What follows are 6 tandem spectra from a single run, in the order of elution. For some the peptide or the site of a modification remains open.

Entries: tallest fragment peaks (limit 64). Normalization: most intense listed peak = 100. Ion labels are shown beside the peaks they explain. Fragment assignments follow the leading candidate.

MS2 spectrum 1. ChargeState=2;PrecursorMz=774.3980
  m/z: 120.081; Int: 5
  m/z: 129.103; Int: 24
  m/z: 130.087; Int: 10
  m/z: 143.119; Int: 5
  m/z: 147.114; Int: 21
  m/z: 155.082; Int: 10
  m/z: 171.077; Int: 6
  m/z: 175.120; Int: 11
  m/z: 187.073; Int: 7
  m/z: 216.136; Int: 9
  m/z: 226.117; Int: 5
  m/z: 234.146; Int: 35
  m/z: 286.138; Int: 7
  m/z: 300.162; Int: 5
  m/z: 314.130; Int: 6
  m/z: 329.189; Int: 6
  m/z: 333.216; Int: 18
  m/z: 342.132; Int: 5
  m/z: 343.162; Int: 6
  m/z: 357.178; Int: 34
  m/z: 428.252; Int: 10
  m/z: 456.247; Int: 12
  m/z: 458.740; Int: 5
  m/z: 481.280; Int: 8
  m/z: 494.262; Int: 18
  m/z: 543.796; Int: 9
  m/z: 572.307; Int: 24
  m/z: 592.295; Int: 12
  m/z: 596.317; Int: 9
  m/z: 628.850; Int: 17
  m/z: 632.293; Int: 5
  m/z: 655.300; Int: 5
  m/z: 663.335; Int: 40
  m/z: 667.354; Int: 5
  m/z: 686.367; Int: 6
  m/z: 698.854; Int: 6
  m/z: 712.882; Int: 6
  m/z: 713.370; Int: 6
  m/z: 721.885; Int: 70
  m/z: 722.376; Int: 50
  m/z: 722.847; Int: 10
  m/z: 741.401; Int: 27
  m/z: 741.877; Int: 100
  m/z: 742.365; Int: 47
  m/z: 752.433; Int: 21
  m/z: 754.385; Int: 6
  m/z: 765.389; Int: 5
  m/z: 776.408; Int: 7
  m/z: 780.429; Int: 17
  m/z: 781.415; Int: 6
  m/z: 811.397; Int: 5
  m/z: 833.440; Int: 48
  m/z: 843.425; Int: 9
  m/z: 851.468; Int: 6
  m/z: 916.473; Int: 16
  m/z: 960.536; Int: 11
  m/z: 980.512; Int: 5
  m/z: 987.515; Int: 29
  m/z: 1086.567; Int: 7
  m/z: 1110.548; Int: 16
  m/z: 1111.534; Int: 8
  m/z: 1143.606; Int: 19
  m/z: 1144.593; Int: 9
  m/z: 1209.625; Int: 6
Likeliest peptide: no peptide assigned

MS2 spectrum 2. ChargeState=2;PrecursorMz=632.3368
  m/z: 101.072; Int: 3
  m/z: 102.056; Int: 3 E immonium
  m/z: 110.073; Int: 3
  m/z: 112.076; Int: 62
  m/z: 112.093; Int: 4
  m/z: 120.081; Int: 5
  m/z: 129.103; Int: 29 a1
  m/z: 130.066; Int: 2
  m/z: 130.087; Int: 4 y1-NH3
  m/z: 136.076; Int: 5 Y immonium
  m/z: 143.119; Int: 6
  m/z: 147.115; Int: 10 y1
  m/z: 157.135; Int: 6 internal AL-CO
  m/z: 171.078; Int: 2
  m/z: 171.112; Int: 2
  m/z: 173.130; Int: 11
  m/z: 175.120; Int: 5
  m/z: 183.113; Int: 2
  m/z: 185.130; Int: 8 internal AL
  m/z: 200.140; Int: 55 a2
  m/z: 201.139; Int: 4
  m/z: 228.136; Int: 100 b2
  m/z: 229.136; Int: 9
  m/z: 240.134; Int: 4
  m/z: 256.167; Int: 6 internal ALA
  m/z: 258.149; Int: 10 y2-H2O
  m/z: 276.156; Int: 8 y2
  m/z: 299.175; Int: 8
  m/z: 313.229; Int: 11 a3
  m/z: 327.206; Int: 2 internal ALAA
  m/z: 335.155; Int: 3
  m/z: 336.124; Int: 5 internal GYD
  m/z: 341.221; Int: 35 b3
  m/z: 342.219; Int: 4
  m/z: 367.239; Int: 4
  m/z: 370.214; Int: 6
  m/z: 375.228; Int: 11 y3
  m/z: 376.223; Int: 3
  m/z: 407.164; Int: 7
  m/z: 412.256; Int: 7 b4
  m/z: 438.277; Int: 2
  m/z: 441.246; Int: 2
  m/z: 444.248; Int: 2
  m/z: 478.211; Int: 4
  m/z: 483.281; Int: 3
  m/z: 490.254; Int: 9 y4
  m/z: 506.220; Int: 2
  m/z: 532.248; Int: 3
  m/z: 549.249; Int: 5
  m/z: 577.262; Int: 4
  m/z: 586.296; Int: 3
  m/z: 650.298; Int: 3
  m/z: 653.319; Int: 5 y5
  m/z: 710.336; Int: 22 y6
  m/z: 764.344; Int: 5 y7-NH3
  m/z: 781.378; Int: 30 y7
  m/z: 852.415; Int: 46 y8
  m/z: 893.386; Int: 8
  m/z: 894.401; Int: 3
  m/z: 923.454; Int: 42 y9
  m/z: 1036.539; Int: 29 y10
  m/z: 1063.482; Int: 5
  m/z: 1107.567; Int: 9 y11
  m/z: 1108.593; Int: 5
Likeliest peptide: K(fo)ALAAAGYDVEK (fairly confident)

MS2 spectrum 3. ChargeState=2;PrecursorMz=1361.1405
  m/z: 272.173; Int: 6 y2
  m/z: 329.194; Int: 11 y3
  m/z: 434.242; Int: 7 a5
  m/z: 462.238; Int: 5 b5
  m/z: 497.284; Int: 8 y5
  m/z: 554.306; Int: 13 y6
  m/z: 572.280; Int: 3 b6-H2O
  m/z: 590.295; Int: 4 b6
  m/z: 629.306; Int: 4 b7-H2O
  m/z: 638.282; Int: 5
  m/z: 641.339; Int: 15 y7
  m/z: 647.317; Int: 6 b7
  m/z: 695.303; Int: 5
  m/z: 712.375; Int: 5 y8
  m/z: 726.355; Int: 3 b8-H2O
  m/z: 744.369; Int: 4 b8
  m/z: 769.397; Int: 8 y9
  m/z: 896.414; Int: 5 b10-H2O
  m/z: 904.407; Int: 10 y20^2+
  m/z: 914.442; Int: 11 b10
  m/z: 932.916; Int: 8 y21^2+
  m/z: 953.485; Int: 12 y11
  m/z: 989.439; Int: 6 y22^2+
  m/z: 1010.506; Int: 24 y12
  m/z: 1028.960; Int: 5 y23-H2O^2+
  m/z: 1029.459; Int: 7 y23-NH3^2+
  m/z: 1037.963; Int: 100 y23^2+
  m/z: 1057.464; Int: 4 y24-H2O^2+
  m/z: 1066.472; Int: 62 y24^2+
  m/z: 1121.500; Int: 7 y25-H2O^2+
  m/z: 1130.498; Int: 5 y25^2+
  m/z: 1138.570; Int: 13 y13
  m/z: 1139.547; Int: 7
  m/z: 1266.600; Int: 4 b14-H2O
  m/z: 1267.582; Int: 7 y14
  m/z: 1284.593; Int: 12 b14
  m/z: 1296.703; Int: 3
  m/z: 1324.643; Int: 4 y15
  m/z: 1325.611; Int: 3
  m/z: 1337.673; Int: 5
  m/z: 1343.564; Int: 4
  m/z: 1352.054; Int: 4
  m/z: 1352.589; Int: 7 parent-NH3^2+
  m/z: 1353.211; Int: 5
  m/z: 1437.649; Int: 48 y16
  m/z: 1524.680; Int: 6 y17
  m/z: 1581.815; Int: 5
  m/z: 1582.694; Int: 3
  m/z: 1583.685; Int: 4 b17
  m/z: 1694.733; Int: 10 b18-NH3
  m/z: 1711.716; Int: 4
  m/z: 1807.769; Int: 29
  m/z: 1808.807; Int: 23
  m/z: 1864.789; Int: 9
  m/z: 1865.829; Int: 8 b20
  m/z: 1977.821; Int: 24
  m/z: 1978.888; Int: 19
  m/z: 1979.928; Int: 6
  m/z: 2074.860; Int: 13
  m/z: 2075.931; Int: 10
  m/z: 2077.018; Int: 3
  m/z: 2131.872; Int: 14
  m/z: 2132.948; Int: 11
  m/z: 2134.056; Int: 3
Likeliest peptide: GFSGLQGPP(ox)GP(ox)P(ox)GSP(ox)GEQGPSGASGPAGPR (leaning)

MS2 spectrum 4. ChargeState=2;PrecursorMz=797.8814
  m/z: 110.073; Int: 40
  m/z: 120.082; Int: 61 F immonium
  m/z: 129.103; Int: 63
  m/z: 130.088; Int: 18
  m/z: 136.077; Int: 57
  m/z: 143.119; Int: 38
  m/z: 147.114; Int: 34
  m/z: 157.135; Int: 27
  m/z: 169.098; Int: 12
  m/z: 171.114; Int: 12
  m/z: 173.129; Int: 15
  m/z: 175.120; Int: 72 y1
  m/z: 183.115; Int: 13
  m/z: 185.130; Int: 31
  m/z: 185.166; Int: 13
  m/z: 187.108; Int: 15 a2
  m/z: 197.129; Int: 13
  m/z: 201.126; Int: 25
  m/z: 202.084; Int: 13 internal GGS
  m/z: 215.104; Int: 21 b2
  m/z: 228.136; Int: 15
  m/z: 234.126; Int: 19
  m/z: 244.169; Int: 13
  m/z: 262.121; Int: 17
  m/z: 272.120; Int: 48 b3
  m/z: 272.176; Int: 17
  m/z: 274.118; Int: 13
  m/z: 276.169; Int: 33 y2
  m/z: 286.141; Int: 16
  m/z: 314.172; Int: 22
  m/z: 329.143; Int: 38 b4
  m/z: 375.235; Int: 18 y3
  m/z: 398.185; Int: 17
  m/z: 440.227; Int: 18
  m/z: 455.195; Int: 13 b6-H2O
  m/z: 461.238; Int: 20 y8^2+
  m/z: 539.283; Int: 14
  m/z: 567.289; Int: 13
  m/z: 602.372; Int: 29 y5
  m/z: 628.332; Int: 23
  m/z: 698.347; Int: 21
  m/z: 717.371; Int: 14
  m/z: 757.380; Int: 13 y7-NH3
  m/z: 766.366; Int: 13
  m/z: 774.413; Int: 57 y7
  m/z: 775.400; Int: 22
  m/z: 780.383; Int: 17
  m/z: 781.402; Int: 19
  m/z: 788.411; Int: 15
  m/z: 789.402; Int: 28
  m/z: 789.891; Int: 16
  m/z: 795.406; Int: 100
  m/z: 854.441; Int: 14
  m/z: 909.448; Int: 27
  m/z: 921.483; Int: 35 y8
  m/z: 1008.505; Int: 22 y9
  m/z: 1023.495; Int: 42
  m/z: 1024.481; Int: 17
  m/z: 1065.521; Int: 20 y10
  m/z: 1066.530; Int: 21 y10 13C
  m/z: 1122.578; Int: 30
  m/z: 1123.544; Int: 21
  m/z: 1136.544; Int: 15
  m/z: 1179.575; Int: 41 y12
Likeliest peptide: (fo)-SVGGSGGGSFGDNLVTR (fairly confident)

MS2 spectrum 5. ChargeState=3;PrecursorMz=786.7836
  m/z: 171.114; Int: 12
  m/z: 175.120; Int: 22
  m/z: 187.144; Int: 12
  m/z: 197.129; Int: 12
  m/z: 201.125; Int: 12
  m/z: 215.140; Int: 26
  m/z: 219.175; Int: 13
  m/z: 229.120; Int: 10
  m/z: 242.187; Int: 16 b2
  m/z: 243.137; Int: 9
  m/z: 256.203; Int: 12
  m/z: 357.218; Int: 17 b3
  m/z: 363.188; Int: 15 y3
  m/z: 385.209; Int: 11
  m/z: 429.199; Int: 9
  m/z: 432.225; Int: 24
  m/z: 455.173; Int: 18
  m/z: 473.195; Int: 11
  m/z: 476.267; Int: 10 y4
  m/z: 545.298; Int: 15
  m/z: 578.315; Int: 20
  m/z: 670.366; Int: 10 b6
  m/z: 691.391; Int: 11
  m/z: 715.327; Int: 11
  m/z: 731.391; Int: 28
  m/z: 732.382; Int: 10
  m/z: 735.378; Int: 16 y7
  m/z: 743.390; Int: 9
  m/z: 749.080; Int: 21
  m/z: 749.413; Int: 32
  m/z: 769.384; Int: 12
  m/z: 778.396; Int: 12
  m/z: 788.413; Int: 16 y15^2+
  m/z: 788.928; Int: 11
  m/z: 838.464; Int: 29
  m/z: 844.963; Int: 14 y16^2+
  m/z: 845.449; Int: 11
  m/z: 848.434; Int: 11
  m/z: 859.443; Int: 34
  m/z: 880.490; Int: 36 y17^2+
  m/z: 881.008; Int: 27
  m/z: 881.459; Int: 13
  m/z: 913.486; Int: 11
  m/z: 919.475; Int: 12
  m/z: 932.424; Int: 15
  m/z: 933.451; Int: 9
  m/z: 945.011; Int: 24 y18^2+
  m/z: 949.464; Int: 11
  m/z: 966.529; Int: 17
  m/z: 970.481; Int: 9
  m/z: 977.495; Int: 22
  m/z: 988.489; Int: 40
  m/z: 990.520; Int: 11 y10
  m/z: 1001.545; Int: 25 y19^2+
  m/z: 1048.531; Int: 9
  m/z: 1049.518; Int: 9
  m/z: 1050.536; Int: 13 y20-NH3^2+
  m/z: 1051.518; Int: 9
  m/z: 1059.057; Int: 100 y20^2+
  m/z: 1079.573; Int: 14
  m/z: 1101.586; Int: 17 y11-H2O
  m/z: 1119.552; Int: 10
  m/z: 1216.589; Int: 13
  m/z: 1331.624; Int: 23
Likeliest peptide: LKDLEALLNSK(me)EAALSTALSEK (doubtful) or LKDLEALLNSKE(me)AALSTALSEK (doubtful)
These differ only in where the modification sits.

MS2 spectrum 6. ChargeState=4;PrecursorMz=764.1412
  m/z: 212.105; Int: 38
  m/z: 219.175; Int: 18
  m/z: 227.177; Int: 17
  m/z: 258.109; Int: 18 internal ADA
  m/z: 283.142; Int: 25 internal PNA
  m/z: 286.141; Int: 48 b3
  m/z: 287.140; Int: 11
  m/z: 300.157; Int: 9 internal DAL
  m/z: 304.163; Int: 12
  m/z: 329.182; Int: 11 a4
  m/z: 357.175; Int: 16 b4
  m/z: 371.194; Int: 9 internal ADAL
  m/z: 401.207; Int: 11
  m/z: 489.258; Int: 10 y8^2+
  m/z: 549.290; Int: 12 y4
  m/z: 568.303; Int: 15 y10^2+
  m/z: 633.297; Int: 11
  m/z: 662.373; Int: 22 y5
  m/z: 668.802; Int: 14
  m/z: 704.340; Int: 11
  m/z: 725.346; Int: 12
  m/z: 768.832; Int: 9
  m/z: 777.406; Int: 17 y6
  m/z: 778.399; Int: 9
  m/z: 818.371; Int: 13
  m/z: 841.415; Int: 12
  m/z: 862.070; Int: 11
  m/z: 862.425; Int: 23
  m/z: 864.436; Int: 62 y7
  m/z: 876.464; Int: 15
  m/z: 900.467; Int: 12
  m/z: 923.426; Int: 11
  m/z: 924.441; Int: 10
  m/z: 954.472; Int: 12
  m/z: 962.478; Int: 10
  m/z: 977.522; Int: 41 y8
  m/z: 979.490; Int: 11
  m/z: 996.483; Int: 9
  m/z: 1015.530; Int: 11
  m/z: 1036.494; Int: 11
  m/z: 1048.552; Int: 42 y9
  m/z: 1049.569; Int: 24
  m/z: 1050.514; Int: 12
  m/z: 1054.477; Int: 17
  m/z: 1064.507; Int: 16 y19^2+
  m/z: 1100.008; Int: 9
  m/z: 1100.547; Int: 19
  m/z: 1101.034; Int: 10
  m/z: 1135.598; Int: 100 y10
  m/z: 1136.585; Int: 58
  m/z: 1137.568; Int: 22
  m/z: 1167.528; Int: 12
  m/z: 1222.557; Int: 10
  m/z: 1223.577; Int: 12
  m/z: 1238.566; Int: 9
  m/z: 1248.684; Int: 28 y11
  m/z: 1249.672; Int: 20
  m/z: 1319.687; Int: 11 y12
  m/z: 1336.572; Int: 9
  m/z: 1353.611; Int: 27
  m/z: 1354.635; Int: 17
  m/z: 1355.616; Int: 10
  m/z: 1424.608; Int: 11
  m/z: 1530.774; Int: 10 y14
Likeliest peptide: VADALTNAVAHVDDMPNALSALSDLH(cam)AHK (doubtful) or VADALTNAVAHVDDMPNALSALSDLHAH(cam)K (doubtful)
These differ only in where the modification sits.

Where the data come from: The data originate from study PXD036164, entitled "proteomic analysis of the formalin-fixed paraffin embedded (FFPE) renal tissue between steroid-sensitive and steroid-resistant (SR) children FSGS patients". Sample: Homo sapiens. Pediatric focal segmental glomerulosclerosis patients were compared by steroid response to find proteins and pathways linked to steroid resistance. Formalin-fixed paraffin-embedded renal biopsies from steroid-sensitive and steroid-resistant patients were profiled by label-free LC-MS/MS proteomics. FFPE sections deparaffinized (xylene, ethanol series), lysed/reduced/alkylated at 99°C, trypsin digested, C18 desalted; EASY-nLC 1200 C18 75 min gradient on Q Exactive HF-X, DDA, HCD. Conditions of this sample: material: kidney biopsy, formalin-fixed paraffin-embedded; clinical group: focal segmental glomerulosclerosis (children). The protein sample was treated with trypsin for digestion. Precursors were fragmented using HCD.